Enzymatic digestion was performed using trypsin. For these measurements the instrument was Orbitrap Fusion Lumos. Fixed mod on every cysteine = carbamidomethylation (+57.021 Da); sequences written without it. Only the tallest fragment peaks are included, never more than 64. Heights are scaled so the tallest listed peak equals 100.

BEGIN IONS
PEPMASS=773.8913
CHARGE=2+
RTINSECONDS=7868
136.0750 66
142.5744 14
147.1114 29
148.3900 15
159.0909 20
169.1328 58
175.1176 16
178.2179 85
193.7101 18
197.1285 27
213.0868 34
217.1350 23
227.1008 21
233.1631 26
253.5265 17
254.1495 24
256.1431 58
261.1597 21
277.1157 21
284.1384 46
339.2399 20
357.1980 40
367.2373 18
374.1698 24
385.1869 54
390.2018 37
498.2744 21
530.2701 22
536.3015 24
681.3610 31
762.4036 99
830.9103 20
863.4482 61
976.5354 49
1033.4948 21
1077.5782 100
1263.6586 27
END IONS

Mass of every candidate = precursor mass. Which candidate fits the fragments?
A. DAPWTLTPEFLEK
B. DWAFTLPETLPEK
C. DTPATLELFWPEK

Option A: DAPWTLTPEFLEK. A count of matched b and y ions gives 7 for A, 1 for B and 1 for C.

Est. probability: 0.99
Explained peaks:
y9: 1077.5782
y6: 762.4036
y7: 863.4482
int(PWT): 385.1869
y8: 976.5354
int(EFL): 390.2018
y1: 147.1114
y10: 1263.6586
int(PEF): 374.1698
y4: 536.3015
imm(W): 159.0909